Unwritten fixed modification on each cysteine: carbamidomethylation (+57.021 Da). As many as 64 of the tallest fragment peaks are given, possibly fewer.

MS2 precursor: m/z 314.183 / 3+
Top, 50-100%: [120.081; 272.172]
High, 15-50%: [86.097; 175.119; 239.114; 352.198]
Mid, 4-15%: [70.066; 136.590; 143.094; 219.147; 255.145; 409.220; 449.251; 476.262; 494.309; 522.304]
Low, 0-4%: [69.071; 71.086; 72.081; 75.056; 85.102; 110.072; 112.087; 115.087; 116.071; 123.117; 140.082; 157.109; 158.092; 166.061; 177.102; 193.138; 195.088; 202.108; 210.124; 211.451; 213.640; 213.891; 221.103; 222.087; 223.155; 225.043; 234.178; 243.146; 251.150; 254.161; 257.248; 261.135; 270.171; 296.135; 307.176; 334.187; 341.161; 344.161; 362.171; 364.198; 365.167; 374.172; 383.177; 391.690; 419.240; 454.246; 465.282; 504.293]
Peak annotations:
- y1+, 175.119
- y2+, 272.172
- y2++, 136.590
- y3+, 419.240
- y3++, 210.124
- y4+, 476.262
- b2+, 239.114
- b3+, 352.198
- b4+, 465.282
- b5+, 522.304
- y1-H2O+, 157.109
- y1-NH3+, 158.092
- y2-H2O+, 254.161
- y2-NH3+, 255.145
- b2-H2O+, 221.103
- b3-H2O+, 334.187
- b5-H2O+, 504.293
- a5+, 494.309
- int. HI-CO, 223.155
- int. HI, 251.150
- immonium P, 70.066
- immonium L/I, 86.097
- immonium H, 110.072
- immonium R-NH3, 112.087
- immonium F, 120.081
Leading candidate: THILGFPR (prob. 0.99)
Modified residues: none | Calculated monoisotopic mass: 939.5290 Da | Intensity explained: 81% | Cleavages seen: 6 of 7 | Organism: Cupriavidus necator | Observed mass: 939.527 Da

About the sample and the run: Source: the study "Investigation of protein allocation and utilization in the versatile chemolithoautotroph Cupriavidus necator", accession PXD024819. Taxon: Cupriavidus necator H16. Conditions of this sample: strain: H16 (DSM 428); genome: GCA_000009285.2; material: whole cells; setting: chemostat steady state; medium: minimal medium, ammonium limitation (fructose carbon source); dilution rate: 0.20 per hour. The digest was prepared with trypsin. MS instrument: Q Exactive HF | fragmentation: HCD.